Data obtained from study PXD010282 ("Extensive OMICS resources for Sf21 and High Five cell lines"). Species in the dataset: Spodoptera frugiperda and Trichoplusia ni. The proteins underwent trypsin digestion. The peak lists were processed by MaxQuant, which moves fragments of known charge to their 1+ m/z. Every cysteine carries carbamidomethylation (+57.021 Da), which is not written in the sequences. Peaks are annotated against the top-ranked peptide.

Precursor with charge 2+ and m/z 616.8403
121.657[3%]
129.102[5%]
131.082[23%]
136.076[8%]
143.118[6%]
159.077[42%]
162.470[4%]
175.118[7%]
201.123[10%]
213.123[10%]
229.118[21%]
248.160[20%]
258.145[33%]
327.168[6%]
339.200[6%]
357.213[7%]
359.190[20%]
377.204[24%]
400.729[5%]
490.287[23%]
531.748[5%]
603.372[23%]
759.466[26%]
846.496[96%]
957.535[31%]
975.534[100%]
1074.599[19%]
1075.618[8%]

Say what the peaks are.
975.534 (y9); 846.496 (y8); 159.077 (b2); 258.145 (b3); 957.535 (y9-18); 759.466 (y7); 377.204 (y3); 603.372 (y5); 131.082 (a2); 490.287 (y4); 229.118 (internal VE); 359.190 (y3-18); 248.160 (y2); 1074.599 (y10); 201.123 (internal VE-28); 357.213 (internal SGVL); 129.102 (y1-18)

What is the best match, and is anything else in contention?
SAVESGVLIQ[Deamidated]TK
Assignment confidence: 99%

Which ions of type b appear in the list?
b2 and b3.

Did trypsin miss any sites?
None present.

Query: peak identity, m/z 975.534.
m/z 975.534 is assigned as y9, that is, the last 9 residues (ESGVLIQTK), charge 1+.